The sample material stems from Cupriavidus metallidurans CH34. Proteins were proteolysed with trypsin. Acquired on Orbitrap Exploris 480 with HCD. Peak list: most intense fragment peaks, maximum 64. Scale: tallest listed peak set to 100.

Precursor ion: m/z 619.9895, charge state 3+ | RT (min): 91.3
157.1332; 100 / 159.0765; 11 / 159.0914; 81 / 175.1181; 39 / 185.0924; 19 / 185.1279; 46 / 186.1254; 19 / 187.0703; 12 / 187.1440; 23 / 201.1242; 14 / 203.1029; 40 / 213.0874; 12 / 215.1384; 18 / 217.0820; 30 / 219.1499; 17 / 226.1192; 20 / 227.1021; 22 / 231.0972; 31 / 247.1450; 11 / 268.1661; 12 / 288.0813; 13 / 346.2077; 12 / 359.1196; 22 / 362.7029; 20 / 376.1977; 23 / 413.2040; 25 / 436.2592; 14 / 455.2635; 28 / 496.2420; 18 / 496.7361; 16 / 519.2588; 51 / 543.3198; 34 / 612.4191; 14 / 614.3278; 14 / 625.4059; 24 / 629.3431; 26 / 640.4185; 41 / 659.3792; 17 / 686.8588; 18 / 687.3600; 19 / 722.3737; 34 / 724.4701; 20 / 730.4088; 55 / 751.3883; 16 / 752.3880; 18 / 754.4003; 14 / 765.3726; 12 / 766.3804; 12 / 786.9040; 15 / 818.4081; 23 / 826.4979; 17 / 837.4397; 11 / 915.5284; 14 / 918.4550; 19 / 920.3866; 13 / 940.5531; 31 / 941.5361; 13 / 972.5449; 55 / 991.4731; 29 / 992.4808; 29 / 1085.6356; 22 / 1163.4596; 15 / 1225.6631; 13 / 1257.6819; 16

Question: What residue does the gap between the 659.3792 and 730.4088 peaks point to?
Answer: Peak-to-peak difference 71.0296; matches alanine (A), residue mass 71.0371.

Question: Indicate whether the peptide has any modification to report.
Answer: Modified: yes (carbamidomethylation on K11).

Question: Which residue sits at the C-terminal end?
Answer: Arginine, i.e. R.

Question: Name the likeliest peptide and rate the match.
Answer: ALTEADGDLGK(+57.02)AEELLR
Confidence in the match: 90%

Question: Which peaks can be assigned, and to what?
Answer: 157.1332 is a2, 972.5449 is y8, 730.4088 is y6, 185.1279 is b2, 175.1181 is y1, 722.3737 is y13^2, 543.3198 is y9^2, 629.3431 is y11^2, 1085.6356 is y9, 359.1196 is internal ADGD, 687.3600 is y12^2 isotope, 686.8588 is y12^2, 659.3792 is y5, 1257.6819 is y11, 786.9040 is y14^2, 915.5284 is y7, 288.0813 is internal DGD, 268.1661 is b3-18

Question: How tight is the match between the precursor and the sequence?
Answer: From the calculated m/z, 619.9899, an error of -0.7 ppm follows.

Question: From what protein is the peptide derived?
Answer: Elongation factor Ts (tsf, Q1LNF7), residues 26 to 42.

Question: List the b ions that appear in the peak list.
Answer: b2.

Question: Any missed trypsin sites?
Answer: Count: 0.